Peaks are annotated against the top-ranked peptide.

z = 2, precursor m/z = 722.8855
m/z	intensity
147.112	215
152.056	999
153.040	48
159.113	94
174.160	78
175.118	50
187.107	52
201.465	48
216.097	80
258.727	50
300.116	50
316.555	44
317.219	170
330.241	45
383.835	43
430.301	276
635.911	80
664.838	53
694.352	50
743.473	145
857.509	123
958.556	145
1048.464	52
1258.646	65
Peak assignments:
mz,ion
147.11,y1
159.11,a2
187.11,b2
216.10,internal TN
317.22,y3
430.30,y4
664.84,y13-NH3^2
743.47,y7
857.51,y8
958.56,y9
Proposed peptide: VSGDQTNAEILGLK 99%
Mods: none
Error: -0.3 ppm
Share of listed intensity explained: 44%
Taxon: Caenorhabditis elegans
Measured neutral mass: 1443.756 Da
Residues the ladder does not order: V1-S2, G3-Q5, A8-I10, G12-L13

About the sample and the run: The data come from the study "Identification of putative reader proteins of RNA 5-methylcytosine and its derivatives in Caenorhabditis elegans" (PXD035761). Source species: Caenorhabditis elegans. Conditions of this sample: material: whole worm lysate, RNA bait pulldown; time: gravid adult; medium: NGM plates with E. coli HB101. The sample was digested using trypsin. The measurements were made on Q Exactive. Fragments with a clear isotope pattern were recalculated as singly charged ions.